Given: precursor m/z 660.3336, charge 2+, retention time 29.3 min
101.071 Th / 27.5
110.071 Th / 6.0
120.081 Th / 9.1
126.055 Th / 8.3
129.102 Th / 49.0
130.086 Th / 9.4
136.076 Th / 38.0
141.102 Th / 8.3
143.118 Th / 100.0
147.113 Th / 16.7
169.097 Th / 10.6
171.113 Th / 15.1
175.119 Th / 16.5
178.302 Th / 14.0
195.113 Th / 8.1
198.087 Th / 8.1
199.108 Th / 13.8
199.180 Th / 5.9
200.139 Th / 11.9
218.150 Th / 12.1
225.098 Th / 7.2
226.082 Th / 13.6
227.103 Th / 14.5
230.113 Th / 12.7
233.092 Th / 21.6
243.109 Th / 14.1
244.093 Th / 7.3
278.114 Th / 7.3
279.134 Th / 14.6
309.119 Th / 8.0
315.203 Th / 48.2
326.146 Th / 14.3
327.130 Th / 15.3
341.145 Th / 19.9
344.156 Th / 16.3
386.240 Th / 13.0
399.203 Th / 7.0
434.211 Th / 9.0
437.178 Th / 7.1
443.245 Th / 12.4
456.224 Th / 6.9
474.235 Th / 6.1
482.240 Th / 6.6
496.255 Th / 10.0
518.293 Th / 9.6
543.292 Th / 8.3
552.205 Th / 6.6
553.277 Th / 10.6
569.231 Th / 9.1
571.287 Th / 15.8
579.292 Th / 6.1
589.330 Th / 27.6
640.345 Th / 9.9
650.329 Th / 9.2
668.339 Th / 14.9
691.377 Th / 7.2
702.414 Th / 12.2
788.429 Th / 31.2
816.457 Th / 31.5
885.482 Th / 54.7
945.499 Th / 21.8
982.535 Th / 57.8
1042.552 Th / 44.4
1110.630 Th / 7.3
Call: YNPENIATLER
How sure: high, 99%
Molecular formula: C57H90N16O20; Calculated mass: 1318.6517 Da; Explained intensity: 19%; Cleavages seen: 7 of 10; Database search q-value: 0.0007; From protein: Eukaryotic translation initiation factor 3 subunit K (O3P69_001834, A0AAW0UZL5); Order not fixed by the main ion series: Y1-N2, T8-E10
Identified fragments:
101.071 Th / 27.5 unassigned
110.071 Th / 6.0 unassigned
120.081 Th / 9.1 unassigned
126.055 Th / 8.3 unassigned
129.102 Th / 49.0 unassigned
130.086 Th / 9.4 unassigned
136.076 Th / 38.0 imm. Y
141.102 Th / 8.3 unassigned
143.118 Th / 100.0 unassigned
147.113 Th / 16.7 unassigned
169.097 Th / 10.6 unassigned
171.113 Th / 15.1 unassigned
175.119 Th / 16.5 y(1)
178.302 Th / 14.0 unassigned
195.113 Th / 8.1 unassigned
198.087 Th / 8.1 unassigned
199.108 Th / 13.8 unassigned
199.180 Th / 5.9 unassigned
200.139 Th / 11.9 unassigned
218.150 Th / 12.1 unassigned
225.098 Th / 7.2 unassigned
226.082 Th / 13.6 unassigned
227.103 Th / 14.5 unassigned
230.113 Th / 12.7 unassigned
233.092 Th / 21.6 unassigned
243.109 Th / 14.1 unassigned
244.093 Th / 7.3 unassigned
278.114 Th / 7.3 b(2)
279.134 Th / 14.6 unassigned
309.119 Th / 8.0 unassigned
315.203 Th / 48.2 unassigned
326.146 Th / 14.3 unassigned
327.130 Th / 15.3 unassigned
341.145 Th / 19.9 unassigned
344.156 Th / 16.3 unassigned
386.240 Th / 13.0 unassigned
399.203 Th / 7.0 unassigned
434.211 Th / 9.0 unassigned
437.178 Th / 7.1 unassigned
443.245 Th / 12.4 unassigned
456.224 Th / 6.9 unassigned
474.235 Th / 6.1 unassigned
482.240 Th / 6.6 unassigned
496.255 Th / 10.0 unassigned
518.293 Th / 9.6 y(4)
543.292 Th / 8.3 unassigned
552.205 Th / 6.6 unassigned
553.277 Th / 10.6 unassigned
569.231 Th / 9.1 unassigned
571.287 Th / 15.8 unassigned
579.292 Th / 6.1 unassigned
589.330 Th / 27.6 y(5)
640.345 Th / 9.9 unassigned
650.329 Th / 9.2 unassigned
668.339 Th / 14.9 unassigned
691.377 Th / 7.2 unassigned
702.414 Th / 12.2 y(6)
788.429 Th / 31.2 unassigned
816.457 Th / 31.5 y(7)
885.482 Th / 54.7 unassigned
945.499 Th / 21.8 y(8)
982.535 Th / 57.8 unassigned
1042.552 Th / 44.4 y(9)
1110.630 Th / 7.3 unassigned

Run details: Sample organism: Scylla paramamosain. Protein cleavage by trypsin. Acquired on Orbitrap Fusion Lumos with HCD.